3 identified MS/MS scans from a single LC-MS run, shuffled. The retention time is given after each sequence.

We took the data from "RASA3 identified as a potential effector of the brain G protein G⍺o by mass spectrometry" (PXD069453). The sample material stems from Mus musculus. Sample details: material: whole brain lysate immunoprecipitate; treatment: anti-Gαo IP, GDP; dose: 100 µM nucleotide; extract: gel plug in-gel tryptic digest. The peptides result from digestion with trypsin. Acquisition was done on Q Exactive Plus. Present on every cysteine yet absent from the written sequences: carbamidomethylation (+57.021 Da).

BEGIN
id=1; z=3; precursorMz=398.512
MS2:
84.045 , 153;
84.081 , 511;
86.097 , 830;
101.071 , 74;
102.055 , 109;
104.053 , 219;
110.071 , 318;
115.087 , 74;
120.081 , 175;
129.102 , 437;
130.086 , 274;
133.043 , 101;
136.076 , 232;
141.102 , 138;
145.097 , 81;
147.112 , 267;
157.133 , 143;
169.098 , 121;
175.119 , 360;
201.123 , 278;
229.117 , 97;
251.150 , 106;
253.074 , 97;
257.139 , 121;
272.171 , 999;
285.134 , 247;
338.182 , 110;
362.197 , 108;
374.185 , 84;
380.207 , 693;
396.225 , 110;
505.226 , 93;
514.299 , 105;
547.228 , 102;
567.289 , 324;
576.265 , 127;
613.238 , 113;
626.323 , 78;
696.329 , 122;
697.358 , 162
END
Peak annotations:
| m/z | ion |
|---|---|
| 175.119 | y(1) +R |
| 272.171 | y(2) +P |
| 547.228 | y(4) +CD |
| 374.185 | b(3) +KNM |
| 505.226 | b(4) +M |
| 576.265 | b(5) +A |
| 84.081 | Imm-K-NH3 |
| 104.053 | Imm-M |
| 133.043 | Imm-C(cam) |
Ranking: {"KNMMAACDPR": 0.99}
Retention time: 39.6 min

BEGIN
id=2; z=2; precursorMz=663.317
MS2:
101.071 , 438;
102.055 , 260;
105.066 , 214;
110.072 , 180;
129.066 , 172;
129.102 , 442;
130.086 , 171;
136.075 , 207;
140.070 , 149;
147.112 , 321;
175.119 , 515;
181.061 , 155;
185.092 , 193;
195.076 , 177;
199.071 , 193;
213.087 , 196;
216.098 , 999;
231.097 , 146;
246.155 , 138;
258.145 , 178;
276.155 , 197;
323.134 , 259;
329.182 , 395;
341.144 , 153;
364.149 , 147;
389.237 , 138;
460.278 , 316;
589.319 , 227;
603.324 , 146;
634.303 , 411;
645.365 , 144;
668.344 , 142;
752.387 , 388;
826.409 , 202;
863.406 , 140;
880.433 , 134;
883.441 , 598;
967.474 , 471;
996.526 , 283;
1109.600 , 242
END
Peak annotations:
| m/z | ion |
|---|---|
| 147.112 | y(1) +K |
| 276.155 | y(2) +E |
| 389.237 | y(3) +L |
| 460.278 | y(4) +A |
| 589.319 | y(5) +Q(deam) |
| 752.387 | y(6) +Y |
| 880.433 | y(7) +Q |
| 967.474 | y(8) +S |
| 231.097 | b(2) +ET |
| 129.102 | y(1)-H2O |
| 130.086 | y(1)-NH3 |
| 258.145 | y(2)-H2O |
| 863.406 | y(7)-NH3 |
| 213.087 | b(2)-H2O |
| 341.144 | b(3)-H2O |
| 102.055 | a(1) |
| 364.149 | internal YQ(deam)A |
| 101.071 | Imm-Q |
| 136.075 | Imm-Y |
Ranking: {"ETQSQYQ(deam)ALEK": 0.99}
Retention time: 51.6 min

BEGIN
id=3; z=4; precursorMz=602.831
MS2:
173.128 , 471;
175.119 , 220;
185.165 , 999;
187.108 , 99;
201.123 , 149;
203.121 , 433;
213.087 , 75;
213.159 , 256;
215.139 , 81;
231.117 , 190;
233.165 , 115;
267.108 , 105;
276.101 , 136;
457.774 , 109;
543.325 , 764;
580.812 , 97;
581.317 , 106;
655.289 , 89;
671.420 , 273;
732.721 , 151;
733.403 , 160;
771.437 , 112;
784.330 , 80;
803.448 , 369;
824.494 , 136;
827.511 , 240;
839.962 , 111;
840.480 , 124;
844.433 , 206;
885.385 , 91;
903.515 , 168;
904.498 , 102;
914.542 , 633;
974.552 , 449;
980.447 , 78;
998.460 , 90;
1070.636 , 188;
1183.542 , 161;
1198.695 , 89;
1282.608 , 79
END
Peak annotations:
| m/z | ion |
|---|---|
| 175.119 | y(1) +R |
| 543.325 | y(5) |
| 671.420 | y(6) +K |
| 827.511 | y(8) +GV |
| 914.542 | y(9) +S |
| 457.774 | y(9)++ |
| 1070.636 | y(11) +GV |
| 1198.695 | y(12) +Q |
| 771.437 | y(15)++ +ETI |
| 839.962 | y(16)++ +H |
| 732.721 | y(21)+++ |
| 213.159 | b(2) +IV |
| 185.165 | a(2) |
| 187.108 | internal VS |
| 215.139 | internal TI |
| 267.108 | internal EH |
| 276.101 | internal SGM |
Ranking: {"IVSGMLEHETIQGVSGVKPTGLR": 0.99}
Retention time: 107.5 min